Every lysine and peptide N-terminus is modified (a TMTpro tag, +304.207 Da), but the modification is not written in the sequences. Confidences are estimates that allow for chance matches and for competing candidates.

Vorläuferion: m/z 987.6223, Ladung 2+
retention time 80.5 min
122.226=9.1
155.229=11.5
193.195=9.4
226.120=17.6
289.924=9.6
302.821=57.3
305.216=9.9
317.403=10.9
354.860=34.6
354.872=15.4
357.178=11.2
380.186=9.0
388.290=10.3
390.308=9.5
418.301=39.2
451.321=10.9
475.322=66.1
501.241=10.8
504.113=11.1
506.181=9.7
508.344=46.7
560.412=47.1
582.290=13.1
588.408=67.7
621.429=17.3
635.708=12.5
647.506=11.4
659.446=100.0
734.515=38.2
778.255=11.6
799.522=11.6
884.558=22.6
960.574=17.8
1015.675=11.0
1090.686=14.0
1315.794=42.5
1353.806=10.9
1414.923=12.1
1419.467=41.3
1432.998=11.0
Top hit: LGIAPQIQDLLGK
Assignment confidence: 0.99
PTMs: only the fixed ones; Formula: C78[13C]14H158N18[15N]4O24; Calculated monoisotopic mass: 1973.2170 Da; Intensity explained: 65%
Fragment annotation: 226.120 = internal-PQ | 305.216 = intact tag | 357.178 = internal-IQD | 390.308 = a1 | 418.301 = b1 | 451.321 = y1 | 475.322 = b2 | 508.344 = y2 | 560.412 = a3 | 582.290 = internal-PQIQD | 588.408 = b3 | 621.429 = y3 | 659.446 = b4 | 734.515 = y4 | 884.558 = b6 | 960.574 = y6-NH3 | 1090.686 = y7 | 1315.794 = y9 | 1353.806 = b10

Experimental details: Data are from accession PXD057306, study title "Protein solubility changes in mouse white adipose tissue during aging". The sample was sourced from Mus musculus. Recorded for this sample: run type: fraction series; material: white adipose tissue; fraction: basic pH reverse phase fraction 12. Digested with trypsin. Tandem mass spectra were obtained on Q Exactive HF by means of HCD fragmentation.